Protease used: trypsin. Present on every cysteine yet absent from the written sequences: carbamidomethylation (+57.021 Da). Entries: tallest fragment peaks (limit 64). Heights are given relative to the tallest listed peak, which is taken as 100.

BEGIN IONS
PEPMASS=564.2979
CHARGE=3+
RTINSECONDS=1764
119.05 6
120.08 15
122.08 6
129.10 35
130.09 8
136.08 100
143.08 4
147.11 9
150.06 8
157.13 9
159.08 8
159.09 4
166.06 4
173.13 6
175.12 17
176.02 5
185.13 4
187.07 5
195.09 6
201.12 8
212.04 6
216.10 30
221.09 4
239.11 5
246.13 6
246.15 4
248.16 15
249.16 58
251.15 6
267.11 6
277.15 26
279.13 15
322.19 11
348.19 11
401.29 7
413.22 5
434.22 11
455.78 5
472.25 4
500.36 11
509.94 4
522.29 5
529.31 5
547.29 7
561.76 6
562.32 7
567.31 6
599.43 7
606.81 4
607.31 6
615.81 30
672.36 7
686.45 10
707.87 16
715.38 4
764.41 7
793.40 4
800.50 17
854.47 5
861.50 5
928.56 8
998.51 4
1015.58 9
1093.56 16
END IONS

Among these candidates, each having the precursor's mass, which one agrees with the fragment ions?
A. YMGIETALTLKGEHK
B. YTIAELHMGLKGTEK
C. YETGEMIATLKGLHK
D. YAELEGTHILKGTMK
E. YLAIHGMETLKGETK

Selected: E, YLAIHGMETLKGETK. Match counts for b and y ions: 3 for A, 4 for B, 2 for C, 2 for D and 12 for E.

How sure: almost certain
Peaks accounted for:
ion	m/z
y1-H2O+	129.10
y1-NH3+	130.09
Y immonium	136.08
y1+	147.11
internal-LA-CO	157.13
internal-GE-CO	159.08
internal-LA	185.13
internal-GE	187.07
internal-HG	195.09
y2+	248.16
a2+	249.16
internal-IH	251.15
b2+	277.15
internal-AIH	322.19
b3+	348.19
y4+	434.22
y13+++	472.25
y14+++	509.94
y10++	547.29
y5+	562.32
y11-H2O++	606.81
y11-NH3++	607.31
y11++	615.81
y12++	672.36
y13++	707.87
y14++	764.41
y10+	1093.56